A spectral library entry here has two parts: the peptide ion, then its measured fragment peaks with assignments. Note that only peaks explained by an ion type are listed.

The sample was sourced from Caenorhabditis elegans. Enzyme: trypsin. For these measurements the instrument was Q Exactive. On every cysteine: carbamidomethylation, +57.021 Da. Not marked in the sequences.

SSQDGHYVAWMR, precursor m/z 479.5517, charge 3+
* 101.071=466 (imm Q)
* 110.071=704 (imm H)
* 136.076=966 (imm Y)
* 147.076=979 (a2)
* 175.119=587 (y1)
* 289.133=74 (y2-NH3)
* 306.159=191 (y2)
* 310.113=215 (internal DGH)
* 358.152=84 (internal GHY)
* 481.734=215 (y7++)
* 492.239=280 (y3)
* 563.275=999 (y4)
* 567.758=289 (y9++)
* 623.280=590 (y10-NH3++)
* 662.342=708 (y5)
* 675.310=175 (y11++)
* 825.405=852 (y6)
* 1019.471=69 (y8)
Assignment confidence: 0.99

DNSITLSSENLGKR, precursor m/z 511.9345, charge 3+
* 230.077=538 (b2)
* 284.161=85 (internal SIT-H2O)
* 299.099=359 (b3-H2O)
* 302.170=87 (internal SIT)
* 317.109=155 (b3)
* 360.234=163 (y3)
* 402.223=144 (y7++)
* 436.736=60 (y8-H2O++)
* 445.739=421 (y8++)
* 502.279=554 (y9++)
* 543.797=180 (y10-H2O++)
* 552.804=882 (y10++)
* 803.430=250 (y7)
* 890.469=999 (y8)
* 1003.540=171 (y9)
Assignment confidence: 0.99

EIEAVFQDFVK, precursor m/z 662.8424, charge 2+
* 102.055=305 (a1)
* 120.081=198 (imm F)
* 201.087=245 (internal EA)
* 215.139=999 (a2)
* 225.123=361 (b2-H2O)
* 243.134=198 (b2)
* 354.166=477 (b3-H2O)
* 372.178=77 (b3)
* 391.160=161 (internal FQD)
* 425.203=241 (b4-H2O)
* 490.230=39 (internal VFQD)
* 508.275=146 (y4)
* 524.268=45 (b5-H2O)
* 538.228=50 (internal FQDF)
* 619.304=51 (y5-NH3)
* 636.335=140 (y5)
* 783.403=694 (y6)
* 882.470=224 (y7)
* 953.507=217 (y8)
* 1064.533=40 (y9-H2O)
* 1082.548=219 (y9)
Assignment confidence: 0.99